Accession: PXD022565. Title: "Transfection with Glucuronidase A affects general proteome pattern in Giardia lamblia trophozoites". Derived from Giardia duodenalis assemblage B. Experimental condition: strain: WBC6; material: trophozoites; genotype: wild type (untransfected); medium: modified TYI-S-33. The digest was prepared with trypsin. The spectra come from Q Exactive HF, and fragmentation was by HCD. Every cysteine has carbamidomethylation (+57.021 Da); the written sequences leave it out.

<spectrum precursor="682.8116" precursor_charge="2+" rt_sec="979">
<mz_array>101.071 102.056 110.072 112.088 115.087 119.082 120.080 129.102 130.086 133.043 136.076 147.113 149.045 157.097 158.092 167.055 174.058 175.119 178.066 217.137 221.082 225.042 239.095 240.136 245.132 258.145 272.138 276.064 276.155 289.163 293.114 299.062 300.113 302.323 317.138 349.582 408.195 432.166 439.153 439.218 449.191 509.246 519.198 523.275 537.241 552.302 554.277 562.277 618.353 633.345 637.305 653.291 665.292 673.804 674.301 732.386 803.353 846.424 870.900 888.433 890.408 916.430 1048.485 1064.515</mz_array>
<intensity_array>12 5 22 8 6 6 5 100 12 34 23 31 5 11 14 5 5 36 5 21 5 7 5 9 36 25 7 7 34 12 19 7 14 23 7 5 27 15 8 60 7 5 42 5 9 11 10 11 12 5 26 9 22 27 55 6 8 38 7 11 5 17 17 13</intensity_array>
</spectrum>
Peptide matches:
  CRSDNGLICGGR (confidence 0.99)
PTMs: only the fixed ones; Molecular formula: C51H89N21O19S2; Theoretical neutral mass: 1363.6085 Da; Mass error: +0.1 ppm; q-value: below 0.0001; Measured neutral mass: 1363.609 Da
Fragment annotation:
- precursor-NH3++, 674.30
- b4, 519.20
- y8, 846.42
- y1, 175.12
- a1, 133.04
- precursor-H2O++, 673.80
- y10, 1048.49
- b8, 916.43
- y4-NH3, 432.17
- y1-NH3, 158.09
- b2-NH3, 300.11
- y3, 289.16
- y5, 562.28
- a8, 888.43
- imm(R-NH3), 112.09
- b7, 803.35
- y4, 449.19
- b2, 317.14
- y3-NH3, 272.14
- y7, 732.39